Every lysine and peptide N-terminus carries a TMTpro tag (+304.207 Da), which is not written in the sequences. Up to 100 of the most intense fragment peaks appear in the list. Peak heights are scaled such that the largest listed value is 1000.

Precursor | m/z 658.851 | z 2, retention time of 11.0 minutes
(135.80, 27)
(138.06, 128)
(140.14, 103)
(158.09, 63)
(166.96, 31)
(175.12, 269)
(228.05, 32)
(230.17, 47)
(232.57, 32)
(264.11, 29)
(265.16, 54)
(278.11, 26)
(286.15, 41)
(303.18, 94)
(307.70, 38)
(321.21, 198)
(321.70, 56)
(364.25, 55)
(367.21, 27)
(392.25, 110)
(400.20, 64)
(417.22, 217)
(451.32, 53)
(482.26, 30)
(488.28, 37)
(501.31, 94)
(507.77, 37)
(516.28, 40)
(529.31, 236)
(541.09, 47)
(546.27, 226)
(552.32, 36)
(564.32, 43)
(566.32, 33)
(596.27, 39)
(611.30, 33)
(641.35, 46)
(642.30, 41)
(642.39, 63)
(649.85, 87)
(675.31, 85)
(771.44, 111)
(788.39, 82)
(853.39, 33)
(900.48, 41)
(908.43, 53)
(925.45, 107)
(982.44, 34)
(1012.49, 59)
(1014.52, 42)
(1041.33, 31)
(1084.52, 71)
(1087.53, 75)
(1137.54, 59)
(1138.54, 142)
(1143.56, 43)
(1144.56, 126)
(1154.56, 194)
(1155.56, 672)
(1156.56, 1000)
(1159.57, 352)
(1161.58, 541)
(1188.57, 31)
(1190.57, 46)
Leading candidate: SHIEENQR
Posterior probability: 99%
Formula: C48[13C]7H90N16[15N]2O19
Calculated mass: 1315.6805 Da
Matched intensity: 31%
Protein: Regulator of microtubule dynamics protein 3 (Rmdn3, Q3UJU9)
Species: Mus musculus
Neutral mass: 1315.687 Da
Order not fixed by the main ion series: none
Peak labels: 158.09 is y_1-NH3 | 175.12 is y_1 | 286.15 is y_2-NH3 | 303.18 is y_2 | 364.25 is a_1 | 392.25 is b_1 | 400.20 is y_3-NH3 | 417.22 is y_3 | 501.31 is a_2 | 507.77 is b_6^2+ | 529.31 is b_2 | 546.27 is y_4 | 642.39 is b_3 | 649.85 is prec-H2O^2+ | 675.31 is y_5 | 771.44 is b_4 | 788.39 is y_6 | 900.48 is b_5 | 908.43 is y_7-NH3 | 925.45 is y_7 | 1014.52 is b_6

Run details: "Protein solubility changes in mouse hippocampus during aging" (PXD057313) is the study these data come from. Derived from Mus musculus. Sample conditions: run type: fraction series; material: hippocampus; fraction: 14. Cleaved with trypsin. For these measurements the instrument was Orbitrap Exploris 480 and fragmentation was done by HCD.